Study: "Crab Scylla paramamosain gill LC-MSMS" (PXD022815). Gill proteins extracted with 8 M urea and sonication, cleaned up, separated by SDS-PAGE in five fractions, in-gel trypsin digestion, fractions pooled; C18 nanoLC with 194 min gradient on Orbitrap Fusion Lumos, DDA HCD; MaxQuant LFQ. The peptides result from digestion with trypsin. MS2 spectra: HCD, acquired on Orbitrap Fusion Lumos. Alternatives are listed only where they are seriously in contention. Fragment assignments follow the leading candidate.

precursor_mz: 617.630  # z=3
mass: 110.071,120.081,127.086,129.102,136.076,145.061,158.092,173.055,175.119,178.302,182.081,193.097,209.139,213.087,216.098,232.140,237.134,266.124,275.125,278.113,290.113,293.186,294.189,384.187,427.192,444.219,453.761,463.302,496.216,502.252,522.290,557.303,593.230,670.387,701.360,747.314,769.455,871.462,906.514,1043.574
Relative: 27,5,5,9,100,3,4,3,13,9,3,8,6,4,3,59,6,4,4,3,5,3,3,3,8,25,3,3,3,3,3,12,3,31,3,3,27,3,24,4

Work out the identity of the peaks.
y1 +R (175.119), y2 +G (232.140), y4 +PD (444.219), y5 +L (557.303), y6 +L (670.387), y7 +V (769.455), y8 +H (906.514), y8++ (453.761), y9 +H (1043.574), y9++ (522.290), y13++ (701.360), b2 +DG (173.055), y1-NH3 (158.092), y4-NH3 (427.192), a2 (145.061), int HV-CO (209.139), int PD (213.087), int NT (216.098), int HV (237.134), int GAH (266.124), int HH (275.125), int YN (278.113), int HVLL (463.302), H immonium (110.071), Y immonium (136.076)

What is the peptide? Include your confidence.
{"DGYNTEGAHHVLLPDGR": 0.99}

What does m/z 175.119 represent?
That's y1 at m/z 175.119, in other words the last residue (R), charge 1+.

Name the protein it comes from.
Cuticle protein (O3P69_014683, A0AAW0U0P4), residues 94 to 110.

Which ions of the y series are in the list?
y1, y2, y4, y5, y6, y7, y8, y9 and y13.